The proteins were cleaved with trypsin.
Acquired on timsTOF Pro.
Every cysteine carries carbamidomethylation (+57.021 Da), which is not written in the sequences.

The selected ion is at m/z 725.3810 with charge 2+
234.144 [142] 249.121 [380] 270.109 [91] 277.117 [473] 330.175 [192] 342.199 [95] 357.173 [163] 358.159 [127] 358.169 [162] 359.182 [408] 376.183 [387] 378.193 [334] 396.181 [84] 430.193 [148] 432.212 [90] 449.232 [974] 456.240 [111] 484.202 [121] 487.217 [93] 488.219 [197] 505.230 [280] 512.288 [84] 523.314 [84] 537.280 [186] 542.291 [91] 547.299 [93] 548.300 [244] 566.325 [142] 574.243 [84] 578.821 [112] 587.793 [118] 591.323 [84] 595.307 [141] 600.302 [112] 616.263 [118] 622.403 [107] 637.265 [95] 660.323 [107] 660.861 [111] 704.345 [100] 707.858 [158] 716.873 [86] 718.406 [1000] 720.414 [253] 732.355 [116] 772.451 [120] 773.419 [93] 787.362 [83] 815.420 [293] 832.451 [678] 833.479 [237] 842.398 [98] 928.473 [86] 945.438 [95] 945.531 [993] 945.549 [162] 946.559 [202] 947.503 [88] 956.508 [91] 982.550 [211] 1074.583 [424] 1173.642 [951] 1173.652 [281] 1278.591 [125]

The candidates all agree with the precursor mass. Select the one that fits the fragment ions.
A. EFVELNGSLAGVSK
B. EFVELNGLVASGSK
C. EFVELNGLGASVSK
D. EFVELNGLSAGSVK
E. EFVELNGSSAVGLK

Option B: EFVELNGLVASGSK. Counting the matched b and y ions gives 11 for A, 14 for B, 12 for C, 11 for D and 10 for E.

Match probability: 0.99
Matched peaks:
718.406,y8
945.531,y10
449.232,y5
832.451,y9
277.117,b2
1074.583,y11
376.183,b3
249.121,a2
378.193,y4
815.420,y9-NH3
1173.652,y12
505.230,b4
548.300,y6
357.173,internal ELN
358.169,b3-H2O
234.144,y2
732.355,b6
578.821,y12-NH3 2+
600.302,b5-H2O
456.240,internal VELN
660.861,y13 2+
342.199,internal VEL
487.217,b4-H2O
432.212,y5-NH3
716.873,parent-NH3 2+